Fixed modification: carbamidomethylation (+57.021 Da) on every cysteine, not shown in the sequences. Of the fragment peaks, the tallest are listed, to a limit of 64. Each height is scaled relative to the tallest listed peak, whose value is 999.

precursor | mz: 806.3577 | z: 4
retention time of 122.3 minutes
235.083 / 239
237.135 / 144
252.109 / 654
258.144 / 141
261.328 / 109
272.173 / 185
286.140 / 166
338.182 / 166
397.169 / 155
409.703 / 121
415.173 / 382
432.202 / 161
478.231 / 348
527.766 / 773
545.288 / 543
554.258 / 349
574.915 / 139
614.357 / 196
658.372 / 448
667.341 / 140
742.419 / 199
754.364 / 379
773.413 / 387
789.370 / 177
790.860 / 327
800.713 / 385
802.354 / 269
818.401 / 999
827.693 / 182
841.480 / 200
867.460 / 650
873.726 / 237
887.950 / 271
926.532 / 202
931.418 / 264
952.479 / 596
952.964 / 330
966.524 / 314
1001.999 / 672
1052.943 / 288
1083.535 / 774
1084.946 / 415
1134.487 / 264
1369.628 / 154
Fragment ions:
y2 272.173
y3 432.202
y4 545.288
y5 658.372
y6 818.401
y6++ 409.703
y7++ 478.231
y8++ 527.766
y19+++ 789.370
y20+++ 827.693
b3 286.140
b19++ 1084.946
b20++ 1134.487
b21+++ 802.354
b4-H2O 415.173
a3 258.144
Best match: DGLM[Oxidation]ATHDEETENFFRGSDVHCILCPR, 85%
Mods: oxidation on M4; Molecular formula: C134H204N40O47S3; Calculated mass: 3221.3965 Da; Precursor error: +1.6 ppm; Share of listed intensity explained: 38%; Backbone bonds with an ion: 10 of 26; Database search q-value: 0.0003; Source protein: Phospholipase D alpha 1 (PLDALPHA1, Q38882); Organism: Arabidopsis thaliana; Precursor neutral mass: 3221.402 Da; Order taken from the database: D1-L3, M4-H7, E9-D19, P26-R27
Probable co-eluting peptide: ELCDQVLSLSEYR (2+, m/z 806.39): y2 338.182, y4 554.258, y5 667.341, y7 867.460, y8 966.524

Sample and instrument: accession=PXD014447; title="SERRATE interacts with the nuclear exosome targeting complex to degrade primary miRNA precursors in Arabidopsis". The specimen is from Arabidopsis thaliana. The protease used was trypsin. Instrument | Q Exactive.